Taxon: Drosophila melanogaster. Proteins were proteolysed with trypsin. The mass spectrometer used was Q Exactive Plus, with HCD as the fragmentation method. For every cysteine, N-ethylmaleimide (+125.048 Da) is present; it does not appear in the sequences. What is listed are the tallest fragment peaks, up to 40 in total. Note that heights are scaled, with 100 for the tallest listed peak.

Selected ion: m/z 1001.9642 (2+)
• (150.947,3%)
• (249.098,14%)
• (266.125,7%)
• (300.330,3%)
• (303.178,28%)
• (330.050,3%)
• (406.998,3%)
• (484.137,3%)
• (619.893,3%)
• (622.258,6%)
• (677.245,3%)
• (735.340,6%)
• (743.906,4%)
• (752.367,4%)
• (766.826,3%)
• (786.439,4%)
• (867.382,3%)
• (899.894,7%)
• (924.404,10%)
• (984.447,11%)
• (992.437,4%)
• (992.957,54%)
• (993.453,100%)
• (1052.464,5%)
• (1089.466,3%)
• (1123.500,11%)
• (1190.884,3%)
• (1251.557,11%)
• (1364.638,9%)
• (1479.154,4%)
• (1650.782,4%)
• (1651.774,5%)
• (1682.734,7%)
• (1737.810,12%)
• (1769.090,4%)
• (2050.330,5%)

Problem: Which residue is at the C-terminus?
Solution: R (arginine).

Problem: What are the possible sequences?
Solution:
- QHSSAQLQAQGSSSSTDQR (0.99)

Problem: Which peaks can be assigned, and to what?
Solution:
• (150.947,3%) [unassigned]
• (249.098,14%) [b_2-NH3]
• (266.125,7%) [b_2]
• (300.330,3%) [unassigned]
• (303.178,28%) [y_2]
• (330.050,3%) [unassigned]
• (406.998,3%) [unassigned]
• (484.137,3%) [unassigned]
• (619.893,3%) [unassigned]
• (622.258,6%) [b_6-NH3]
• (677.245,3%) [unassigned]
• (735.340,6%) [b_7-NH3]
• (743.906,4%) [unassigned]
• (752.367,4%) [b_7]
• (766.826,3%) [unassigned]
• (786.439,4%) [unassigned]
• (867.382,3%) [y_8]
• (899.894,7%) [unassigned]
• (924.404,10%) [y_9]
• (984.447,11%) [unassigned]
• (992.437,4%) [unassigned]
• (992.957,54%) [precursor-H2O 2+]
• (993.453,100%) [precursor-NH3 2+]
• (1052.464,5%) [y_10]
• (1089.466,3%) [unassigned]
• (1123.500,11%) [y_11]
• (1190.884,3%) [unassigned]
• (1251.557,11%) [y_12]
• (1364.638,9%) [y_13]
• (1479.154,4%) [unassigned]
• (1650.782,4%) [y_16]
• (1651.774,5%) [y_16 M+1]
• (1682.734,7%) [b_17-H2O]
• (1737.810,12%) [y_17]
• (1769.090,4%) [unassigned]
• (2050.330,5%) [unassigned]